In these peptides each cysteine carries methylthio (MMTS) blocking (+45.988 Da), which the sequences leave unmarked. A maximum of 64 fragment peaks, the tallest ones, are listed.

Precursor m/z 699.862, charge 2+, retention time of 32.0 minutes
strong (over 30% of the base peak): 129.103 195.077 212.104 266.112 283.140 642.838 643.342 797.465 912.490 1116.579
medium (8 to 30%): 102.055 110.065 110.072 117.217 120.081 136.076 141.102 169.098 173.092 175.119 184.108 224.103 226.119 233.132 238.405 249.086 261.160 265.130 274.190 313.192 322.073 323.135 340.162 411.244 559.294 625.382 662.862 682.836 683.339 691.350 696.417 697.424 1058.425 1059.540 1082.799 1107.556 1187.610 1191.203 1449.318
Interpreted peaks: y1+ = 175.119; y2+ = 274.190; y3+ = 411.244; y5+ = 625.382; y6+ = 696.417; y7+ = 797.465; y8+ = 912.490; y10+ = 1116.579; y11+ = 1187.610; y12++ = 642.838; b2+ = 212.104; b3+ = 283.140; b4+ = 340.162; b2-NH3+ = 195.077; b3-H2O+ = 265.130; b3-NH3+ = 266.112; b4-NH3+ = 323.135; a2+ = 184.108; precursor-NH3++ = 691.350; int PA-CO = 141.102; int PA = 169.098; int TA = 173.092; int PAG = 226.119; imm H = 110.072; imm F = 120.081; y12++ 13C = 643.342
Best candidate: NPAGFDTATLHVR
ID confidence: 99%
Chemical formula: C61H95N19O19; Calculated mass: 1397.7052 Da; Bonds covered: 11 of 12; Order not shown by the fragments: T9-L10

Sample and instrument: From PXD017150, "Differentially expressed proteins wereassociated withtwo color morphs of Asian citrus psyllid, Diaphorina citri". organism=Diaphorina citri. Digestion enzyme: trypsin. Tandem mass spectra were obtained on Q Exactive.